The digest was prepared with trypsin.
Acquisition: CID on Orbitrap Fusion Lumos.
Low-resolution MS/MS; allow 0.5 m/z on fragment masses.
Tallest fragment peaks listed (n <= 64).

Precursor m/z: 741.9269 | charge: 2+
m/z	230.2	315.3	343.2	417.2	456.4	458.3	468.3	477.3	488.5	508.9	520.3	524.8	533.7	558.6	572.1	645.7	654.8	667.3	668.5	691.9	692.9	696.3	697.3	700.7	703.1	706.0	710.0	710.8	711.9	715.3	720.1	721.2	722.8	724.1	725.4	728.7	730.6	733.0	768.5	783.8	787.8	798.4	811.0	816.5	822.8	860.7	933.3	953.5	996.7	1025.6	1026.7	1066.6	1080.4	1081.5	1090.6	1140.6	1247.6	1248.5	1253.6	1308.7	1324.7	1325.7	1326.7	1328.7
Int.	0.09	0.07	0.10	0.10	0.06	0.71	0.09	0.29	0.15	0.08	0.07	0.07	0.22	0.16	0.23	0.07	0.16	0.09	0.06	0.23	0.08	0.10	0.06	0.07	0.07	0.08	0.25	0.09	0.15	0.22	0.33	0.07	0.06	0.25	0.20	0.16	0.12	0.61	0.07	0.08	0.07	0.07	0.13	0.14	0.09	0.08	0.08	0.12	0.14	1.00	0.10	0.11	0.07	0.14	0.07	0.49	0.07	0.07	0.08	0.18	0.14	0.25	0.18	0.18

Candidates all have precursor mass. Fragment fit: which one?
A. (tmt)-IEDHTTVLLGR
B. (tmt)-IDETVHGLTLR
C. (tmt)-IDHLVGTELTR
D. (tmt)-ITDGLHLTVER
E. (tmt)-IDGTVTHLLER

Result: E, (tmt)-IDGTVTHLLER. Matched b and y fragment ions: 7 for A, 8 for B, 6 for C, 6 for D and 15 for E.

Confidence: 99%
Assignments: y3+ = 417.2, y5+ = 667.3, y6+ = 768.5, y9+ = 1025.6, y10+ = 1140.6, b1+ = 343.2, b2+ = 458.3, b5+ = 715.3, b6+ = 816.5, b7+ = 953.5, b7++ = 477.3, b8+ = 1066.6, b10+ = 1308.7, b10++ = 654.8, b6-H2O+ = 798.4, a1+ = 315.3, precursor-H2O++ = 733.0, y9+ isotope = 1026.7